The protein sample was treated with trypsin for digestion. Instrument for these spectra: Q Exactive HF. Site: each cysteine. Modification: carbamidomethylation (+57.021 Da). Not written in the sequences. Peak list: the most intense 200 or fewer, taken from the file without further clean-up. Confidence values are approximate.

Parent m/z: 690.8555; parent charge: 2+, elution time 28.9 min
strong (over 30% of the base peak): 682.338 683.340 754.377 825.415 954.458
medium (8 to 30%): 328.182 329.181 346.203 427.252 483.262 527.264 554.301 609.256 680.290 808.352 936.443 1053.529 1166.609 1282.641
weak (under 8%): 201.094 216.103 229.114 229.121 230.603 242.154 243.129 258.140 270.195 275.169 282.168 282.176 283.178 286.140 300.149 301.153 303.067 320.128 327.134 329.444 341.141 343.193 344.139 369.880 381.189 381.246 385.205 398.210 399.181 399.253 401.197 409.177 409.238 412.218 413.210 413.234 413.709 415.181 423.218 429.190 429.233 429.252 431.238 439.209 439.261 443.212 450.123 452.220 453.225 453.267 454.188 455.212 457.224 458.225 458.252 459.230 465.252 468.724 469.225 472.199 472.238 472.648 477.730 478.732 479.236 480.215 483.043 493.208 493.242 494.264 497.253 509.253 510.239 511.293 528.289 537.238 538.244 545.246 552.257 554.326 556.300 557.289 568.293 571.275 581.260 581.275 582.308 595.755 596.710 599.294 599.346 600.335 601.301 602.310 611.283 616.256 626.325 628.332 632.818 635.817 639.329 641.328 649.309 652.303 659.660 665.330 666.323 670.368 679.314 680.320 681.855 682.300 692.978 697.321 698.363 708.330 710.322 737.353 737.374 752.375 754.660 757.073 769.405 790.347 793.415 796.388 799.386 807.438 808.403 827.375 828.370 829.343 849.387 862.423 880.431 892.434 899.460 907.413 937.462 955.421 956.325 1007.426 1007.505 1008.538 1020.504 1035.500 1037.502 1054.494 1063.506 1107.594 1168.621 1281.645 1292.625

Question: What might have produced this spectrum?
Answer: VDLVEAAEAHAQK
Chance of being right: 99%

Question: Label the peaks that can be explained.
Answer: DL internal 229.114 | y2-NH3 258.140 | y2 275.169 | b3 328.182 | y3-NH3 329.181 | y3 346.203 | AEAH internal 409.177 | b4-H2O 409.238 | y8^2 413.210 | LVEA internal 413.234 | y8^2 M+1 413.709 | b4 427.252 | DLVE internal 457.224 | y4-H2O 465.252 | y9-H2O^2 468.724 | y9-H2O^2 M+1 469.225 | y9^2 477.730 | y4 483.262 | b10-H2O^2 509.253 | y10^2 527.264 | y5 554.301 | b5 556.300 | y12^2 641.328 | y6-H2O 665.330 | y6-NH3 666.323 | a7 670.368 | precursor-H2O^2 681.855 | precursor-NH3^2 682.338 | b7 698.363 | y7-NH3 737.353 | y7 754.377 | y8 825.415 | b9-H2O 880.431 | y9-H2O 936.443 | y9 954.458 | a10 1007.505 | b10 1035.500 | y10 1053.529 | y11 1166.609 | y12 1281.645

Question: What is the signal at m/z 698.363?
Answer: The identity of the m/z 698.363 peak is b7: the first 7 residues (VDLVEAA), charge 1+.

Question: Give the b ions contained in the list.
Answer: b3, b4, b5, b7 and b10.

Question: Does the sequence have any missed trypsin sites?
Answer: Zero missed sites.